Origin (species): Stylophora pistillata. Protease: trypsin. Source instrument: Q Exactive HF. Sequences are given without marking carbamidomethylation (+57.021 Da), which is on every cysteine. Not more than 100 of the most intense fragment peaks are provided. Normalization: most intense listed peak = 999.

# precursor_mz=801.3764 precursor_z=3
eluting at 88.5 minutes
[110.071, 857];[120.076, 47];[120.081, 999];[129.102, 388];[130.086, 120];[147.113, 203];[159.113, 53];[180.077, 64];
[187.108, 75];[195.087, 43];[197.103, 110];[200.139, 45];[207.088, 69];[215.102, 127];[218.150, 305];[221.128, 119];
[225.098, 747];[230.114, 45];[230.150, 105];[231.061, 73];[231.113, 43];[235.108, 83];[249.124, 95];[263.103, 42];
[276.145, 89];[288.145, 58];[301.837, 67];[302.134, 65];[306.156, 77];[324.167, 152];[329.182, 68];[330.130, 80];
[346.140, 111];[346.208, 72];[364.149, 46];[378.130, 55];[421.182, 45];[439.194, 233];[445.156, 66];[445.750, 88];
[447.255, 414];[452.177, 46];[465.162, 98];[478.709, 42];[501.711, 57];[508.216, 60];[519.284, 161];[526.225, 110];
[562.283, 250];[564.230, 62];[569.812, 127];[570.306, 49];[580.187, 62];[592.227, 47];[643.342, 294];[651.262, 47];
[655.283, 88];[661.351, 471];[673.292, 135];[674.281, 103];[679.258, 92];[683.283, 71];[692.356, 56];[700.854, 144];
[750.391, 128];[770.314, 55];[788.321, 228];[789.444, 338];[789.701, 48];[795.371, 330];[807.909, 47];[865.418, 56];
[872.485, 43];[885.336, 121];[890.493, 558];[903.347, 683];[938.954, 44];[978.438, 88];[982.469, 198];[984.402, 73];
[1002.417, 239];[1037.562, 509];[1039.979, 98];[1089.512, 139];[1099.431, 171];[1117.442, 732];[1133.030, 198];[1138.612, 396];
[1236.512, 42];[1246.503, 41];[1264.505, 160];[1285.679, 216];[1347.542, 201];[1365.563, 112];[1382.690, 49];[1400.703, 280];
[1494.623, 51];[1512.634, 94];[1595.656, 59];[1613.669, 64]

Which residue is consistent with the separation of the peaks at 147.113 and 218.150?
A difference of 71.037 is observed; it matches alanine (A), residue mass 71.037.

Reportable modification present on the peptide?
No modifications to list.

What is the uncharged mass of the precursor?
M = (m/z − 1.00728) × 3 = 2401.107 Da.

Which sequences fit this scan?
1. HSVDSFDDVDFTFTKVDTQAK (0.99)

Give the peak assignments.
120.08 -> imm F | 110.07 -> imm H | 225.10 -> b2 | 1117.44 -> b10 | 903.35 -> b8 | 890.49 -> y8 | 1037.56 -> y9 | 661.35 -> y6 | 447.26 -> y4 | 1138.61 -> y10 | 129.10 -> y1-H2O | 789.44 -> y7 | 795.37 -> precursor-H2O^3+ | 218.15 -> y2 | 643.34 -> y11^2+ | 1400.70 -> y12 | 562.28 -> y5 | 1002.42 -> b9 | 439.19 -> b4 | 788.32 -> b7 | 1285.68 -> y11 | 147.11 -> y1 | 1347.54 -> b12-H2O | 982.47 -> y17^2+ | 1133.03 -> y20^2+ | 1099.43 -> b10-H2O | 519.28 -> y9^2+ | 1264.51 -> b11 | 324.17 -> b3 | 700.85 -> y12^2+ | 1089.51 -> y19^2+ | 673.29 -> b6 | 750.39 -> y13^2+ | 215.10 -> int(VD) | 569.81 -> y10^2+ | 885.34 -> b8-H2O | 130.09 -> y1-NH3 | 221.13 -> int(FT-CO) | 1365.56 -> b12 | 346.14 -> int(DFT-H2O) | 526.23 -> b5 | 197.10 -> a2 | 230.15 -> int(TK) | 674.28 -> b12-H2O^2+ | 1039.98 -> y18^2+ | 465.16 -> int(DSFD) | 249.12 -> int(FT) | 1512.63 -> b13 | 655.28 -> b6-H2O | 445.75 -> y8^2+ | 978.44 -> b17^2+ | 235.11 -> int(SF) | 330.13 -> int(DDV) | 306.16 -> b3-H2O | 187.11 -> int(SV) | 984.40 -> b9-H2O | 231.06 -> int(DD) | 346.21 -> y3 | 683.28 -> b12^2+ | 207.09 -> b2-H2O | 329.18 -> y3-NH3 | 445.16 -> int(DDVD) | 302.13 -> int(SVD) | 1613.67 -> b14 | 508.22 -> b5-H2O | 1595.66 -> b14-H2O | 501.71 -> b9^2+ | 865.42 -> y15^2+ | 770.31 -> b7-H2O | 378.13 -> int(FDD) | 159.11 -> int(SV-CO) | 1494.62 -> b13-H2O | 1382.69 -> y12-H2O | 807.91 -> y14^2+ | 452.18 -> b8^2+ | 364.15 -> int(DFT) | 200.14 -> y2-H2O | 230.11 -> int(TQ) | 421.18 -> b4-H2O | 938.95 -> y16^2+ | 872.49 -> y8-H2O | 231.11 -> int(FT-H2O) | 1236.51 -> a11 | 263.10 -> int(FD) | 1246.50 -> b11-H2O

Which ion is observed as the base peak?
What appears at m/z 120.081 is imm F, namely the immonium ion of phenylalanine.